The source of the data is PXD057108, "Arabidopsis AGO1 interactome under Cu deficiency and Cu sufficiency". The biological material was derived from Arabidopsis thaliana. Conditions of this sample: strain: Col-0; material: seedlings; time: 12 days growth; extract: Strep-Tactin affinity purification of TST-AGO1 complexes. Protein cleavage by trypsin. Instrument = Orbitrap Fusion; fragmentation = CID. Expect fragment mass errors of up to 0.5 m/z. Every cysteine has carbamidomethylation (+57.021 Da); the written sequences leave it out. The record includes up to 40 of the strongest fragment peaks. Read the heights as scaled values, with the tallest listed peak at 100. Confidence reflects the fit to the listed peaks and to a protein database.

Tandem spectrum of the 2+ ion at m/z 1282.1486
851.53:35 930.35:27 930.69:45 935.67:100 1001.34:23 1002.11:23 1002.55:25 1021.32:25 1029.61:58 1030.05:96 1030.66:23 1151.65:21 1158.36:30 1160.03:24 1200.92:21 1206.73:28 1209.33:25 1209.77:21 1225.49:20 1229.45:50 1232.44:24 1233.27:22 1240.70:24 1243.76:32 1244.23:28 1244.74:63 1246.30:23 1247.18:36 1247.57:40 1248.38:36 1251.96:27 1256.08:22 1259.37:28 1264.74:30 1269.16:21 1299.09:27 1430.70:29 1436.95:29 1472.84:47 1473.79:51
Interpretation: GEVGYPGGIFNPLNFAPTQEAKEK, probability 60%
Measured neutral mass: 2562.283 Da
Fragment annotation: {"930.69": "y8", "1001.34": "y9", "1472.84": "y13", "1029.61": "y19++", "1209.33": "b23++", "1473.79": "y13 13C"}